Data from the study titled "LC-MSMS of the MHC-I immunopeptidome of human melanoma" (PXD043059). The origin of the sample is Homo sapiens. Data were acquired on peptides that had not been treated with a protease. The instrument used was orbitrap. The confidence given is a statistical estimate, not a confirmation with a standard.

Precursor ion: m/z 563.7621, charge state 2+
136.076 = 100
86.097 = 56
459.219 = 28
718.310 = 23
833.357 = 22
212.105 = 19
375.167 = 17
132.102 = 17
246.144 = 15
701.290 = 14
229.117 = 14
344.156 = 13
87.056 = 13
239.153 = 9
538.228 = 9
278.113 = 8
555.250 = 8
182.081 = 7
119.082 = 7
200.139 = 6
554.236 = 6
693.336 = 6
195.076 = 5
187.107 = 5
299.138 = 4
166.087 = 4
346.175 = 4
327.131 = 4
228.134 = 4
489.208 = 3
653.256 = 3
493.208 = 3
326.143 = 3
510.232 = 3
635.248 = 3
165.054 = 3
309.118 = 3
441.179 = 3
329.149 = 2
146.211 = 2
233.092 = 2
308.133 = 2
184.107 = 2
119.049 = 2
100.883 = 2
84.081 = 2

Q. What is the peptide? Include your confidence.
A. {"TQNPNYYNL": "99%"}

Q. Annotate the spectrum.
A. imm. L/I = 86.097, imm. N = 87.056, y1+ = 132.102, imm. Y = 136.076, b2-H2O+ = 212.105, y2-H2O+ = 228.134, y2-NH3+ = 229.117, y2+ = 246.144, int NY = 278.113, b3-H2O+ = 326.143, b3-NH3+ = 327.131, b3+ = 344.156, int PNY = 375.167, int NPNY = 489.208, b5-NH3+ = 538.228, b5+ = 555.250, b6-NH3+ = 701.290, b6+ = 718.310

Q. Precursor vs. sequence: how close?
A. The m/z calculates to 563.7618, so the error is +0.5 ppm.

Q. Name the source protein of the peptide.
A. U5 small nuclear ribonucleoprotein 200 kDa helicase (SNRNP200, O75643), residues 1765 to 1773.